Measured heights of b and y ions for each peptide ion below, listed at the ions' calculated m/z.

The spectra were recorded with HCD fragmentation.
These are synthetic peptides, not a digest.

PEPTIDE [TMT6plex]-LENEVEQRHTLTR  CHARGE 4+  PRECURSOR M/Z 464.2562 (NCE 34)
175.1190	13	y(1)
245.6528	2	y(4)^2
276.1666	8	y(2)
304.5105	3	y(7)^3
314.1823	2	y(5)^2
343.2543	35	b(1)
347.5247	3	y(8)^3
380.5475	4	y(9)^3
389.2507	9	y(3)
392.2328	5	y(6)^2
456.2621	46	y(7)^2
472.2969	38	b(2)
490.2984	10	y(4)
520.7834	100	y(8)^2
570.3176	45	y(9)^2
586.3398	36	b(3)
614.3302	3	b(8)^2
627.3573	5	y(5)
634.8389	9	y(10)^2
682.8596	2	b(9)^2
691.8604	3	y(11)^2
715.3824	25	b(4)

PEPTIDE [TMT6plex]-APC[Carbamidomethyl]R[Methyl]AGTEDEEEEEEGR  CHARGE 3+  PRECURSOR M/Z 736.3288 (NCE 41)
175.1190	49	y(1)
232.1404	100	y(2)
301.2073	75	b(1)
361.1830	45	y(3)
364.7074	10	b(4)^2
398.2601	5	b(2)
428.7367	3	b(6)^2
479.2605	3	b(7)^2
490.2256	36	y(4)
543.7818	13	b(8)^2
558.2907	23	b(3)
601.2953	80	b(9)^2
619.2682	35	y(5)
665.8166	32	b(10)^2
730.3379	42	b(11)^2
748.3108	28	y(6)
794.8592	35	b(12)^2
859.3805	28	b(13)^2
877.3534	22	y(7)
923.9018	8	b(14)^2
953.8896	13	y(16)^2
1006.3960	46	y(8)
1016.9338	10	b(16)^2
1121.4230	16	y(9)
1250.4655	8	y(10)
1351.5132	6	y(11)
1408.5347	10	y(12)
1479.5718	18	y(13)

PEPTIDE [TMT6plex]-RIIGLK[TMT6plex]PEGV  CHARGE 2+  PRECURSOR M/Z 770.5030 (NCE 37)
386.2713	50	b(1)
401.2031	24	y(4)
499.3554	9	b(2)
570.4051	100	b(6)^2
612.4395	10	b(3)
618.9315	5	b(7)^2
669.4609	39	b(4)
683.4528	99	b(8)^2
711.9635	24	b(9)^2
758.4610	28	y(5)
782.5450	20	b(5)
928.5665	21	y(7)
1041.6505	13	y(8)
1139.8029	12	b(6)
1154.7346	17	y(9)